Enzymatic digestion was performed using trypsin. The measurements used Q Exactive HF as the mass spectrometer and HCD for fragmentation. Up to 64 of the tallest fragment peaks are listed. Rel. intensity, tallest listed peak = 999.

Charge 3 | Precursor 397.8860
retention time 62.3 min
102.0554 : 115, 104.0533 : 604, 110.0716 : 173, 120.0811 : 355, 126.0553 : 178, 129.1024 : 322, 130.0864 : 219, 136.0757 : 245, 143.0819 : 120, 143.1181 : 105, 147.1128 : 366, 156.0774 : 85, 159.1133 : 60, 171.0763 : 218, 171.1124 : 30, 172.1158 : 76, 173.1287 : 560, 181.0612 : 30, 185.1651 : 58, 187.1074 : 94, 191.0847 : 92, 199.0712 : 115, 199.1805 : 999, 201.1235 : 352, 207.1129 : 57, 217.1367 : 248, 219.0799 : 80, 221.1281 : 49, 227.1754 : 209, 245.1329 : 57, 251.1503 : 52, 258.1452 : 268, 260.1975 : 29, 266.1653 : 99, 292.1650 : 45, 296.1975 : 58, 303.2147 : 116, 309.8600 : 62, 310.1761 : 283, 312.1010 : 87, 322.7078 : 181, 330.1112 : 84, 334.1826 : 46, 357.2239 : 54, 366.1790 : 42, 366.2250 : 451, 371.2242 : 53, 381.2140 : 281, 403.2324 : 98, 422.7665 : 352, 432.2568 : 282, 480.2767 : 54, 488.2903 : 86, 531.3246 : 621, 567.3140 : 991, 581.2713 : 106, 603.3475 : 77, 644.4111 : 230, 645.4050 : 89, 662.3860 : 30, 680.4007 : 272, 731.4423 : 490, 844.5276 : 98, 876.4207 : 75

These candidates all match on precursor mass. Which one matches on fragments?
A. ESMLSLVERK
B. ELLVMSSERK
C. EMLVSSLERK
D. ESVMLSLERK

Result: A, ESMLSLVERK. b and y ions matched: 12 for A, 3 for B, 3 for C and 4 for D.

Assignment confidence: confident, 99%
Marked peaks: y1 = 147.1128, y2 = 303.2147, y3 = 432.2568, y4 = 531.3246, y4++ = 266.1653, y5 = 644.4111, y5++ = 322.7078, y6 = 731.4423, y6++ = 366.2250, y7 = 844.5276, y7++ = 422.7665, y8++ = 488.2903, y1-H2O = 129.1024, y1-NH3 = 130.0864, y6-H2O++ = 357.2239, b2-H2O = 199.0712, b3-H2O = 330.1112, a1 = 102.0554, imm(M) = 104.0533